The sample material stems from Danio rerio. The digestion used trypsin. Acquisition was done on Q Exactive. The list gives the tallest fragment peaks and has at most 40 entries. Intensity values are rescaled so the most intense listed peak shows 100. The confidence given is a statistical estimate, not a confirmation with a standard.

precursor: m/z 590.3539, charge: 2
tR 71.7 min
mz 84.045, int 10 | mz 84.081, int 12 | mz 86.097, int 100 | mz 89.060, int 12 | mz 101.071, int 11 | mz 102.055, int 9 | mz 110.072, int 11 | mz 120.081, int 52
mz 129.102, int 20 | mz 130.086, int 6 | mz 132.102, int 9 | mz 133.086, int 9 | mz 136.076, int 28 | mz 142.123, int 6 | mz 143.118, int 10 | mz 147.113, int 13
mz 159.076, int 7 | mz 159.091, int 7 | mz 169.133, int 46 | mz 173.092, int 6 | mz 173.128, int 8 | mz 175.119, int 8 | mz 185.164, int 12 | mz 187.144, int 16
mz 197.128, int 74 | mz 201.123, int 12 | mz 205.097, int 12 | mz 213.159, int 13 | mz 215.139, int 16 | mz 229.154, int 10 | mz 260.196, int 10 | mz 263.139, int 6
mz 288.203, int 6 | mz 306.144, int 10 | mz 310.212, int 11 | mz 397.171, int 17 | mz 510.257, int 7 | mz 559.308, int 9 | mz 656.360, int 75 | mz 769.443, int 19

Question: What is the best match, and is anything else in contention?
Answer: ITPVLPPSDIK
How sure: confident, 99%

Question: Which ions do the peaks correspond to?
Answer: immonium L/I (86.097); y6 (656.360); b2-H2O (197.128); y1-H2O (129.102); y7 (769.443); int(PPSD) (397.171); a2 (187.144); b2 (215.139); int(VL) (213.159); y1 (147.113); immonium K-NH3 (84.081); int(VL-CO) (185.164); int(PVL) (310.212); y2 (260.196); y5 (559.308); int(PPSDI) (510.257); y1-NH3 (130.086)